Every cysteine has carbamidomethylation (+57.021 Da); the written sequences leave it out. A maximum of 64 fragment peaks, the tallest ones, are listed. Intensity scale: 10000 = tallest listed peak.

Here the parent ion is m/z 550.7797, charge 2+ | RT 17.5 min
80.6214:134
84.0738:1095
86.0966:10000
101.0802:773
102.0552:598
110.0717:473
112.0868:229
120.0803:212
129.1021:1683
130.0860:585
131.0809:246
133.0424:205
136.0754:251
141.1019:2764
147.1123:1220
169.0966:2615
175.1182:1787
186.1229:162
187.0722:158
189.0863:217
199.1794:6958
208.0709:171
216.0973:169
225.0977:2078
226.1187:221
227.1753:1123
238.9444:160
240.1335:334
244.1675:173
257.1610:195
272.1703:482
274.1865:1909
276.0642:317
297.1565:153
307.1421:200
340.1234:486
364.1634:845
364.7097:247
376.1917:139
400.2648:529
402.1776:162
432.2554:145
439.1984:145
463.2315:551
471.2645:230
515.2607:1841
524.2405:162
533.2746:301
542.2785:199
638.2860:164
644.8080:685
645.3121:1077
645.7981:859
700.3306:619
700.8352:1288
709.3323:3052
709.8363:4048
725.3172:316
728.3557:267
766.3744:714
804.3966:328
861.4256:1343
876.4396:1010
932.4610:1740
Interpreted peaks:
147.11  y1 +K
307.14  y2 +C
364.16  y3 +G
463.23  y4 +V
804.40  y8
861.43  y9 +G
932.46  y10 +A
515.26  y11²⁺ +P
169.10  b2 +AP
240.13  b3 +A
297.16  b4 +G
129.10  y1-H2O
130.09  y1-NH3
141.10  a2
226.12  PAG internal
133.04  imm C(cam)
Candidate sequences: {"APAGGGQVVGCK": "99%"}
Molecular formula: C45H77N15O15S | Monoisotopic mass: 1099.5444 Da | Explained intensity: 26% | Cleavages seen: 8 of 11 | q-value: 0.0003 | Measured neutral mass: 1099.545 Da | Stretches of unproven order: G5-V8

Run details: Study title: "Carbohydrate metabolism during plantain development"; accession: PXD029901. Organism: Musa AAB Group. Sample conditions: material: fruit pulp; extract: phenol extraction, ammonium acetate precipitation, tryptic digest. Proteolytic enzyme: trypsin. The measurements were made on Q Exactive.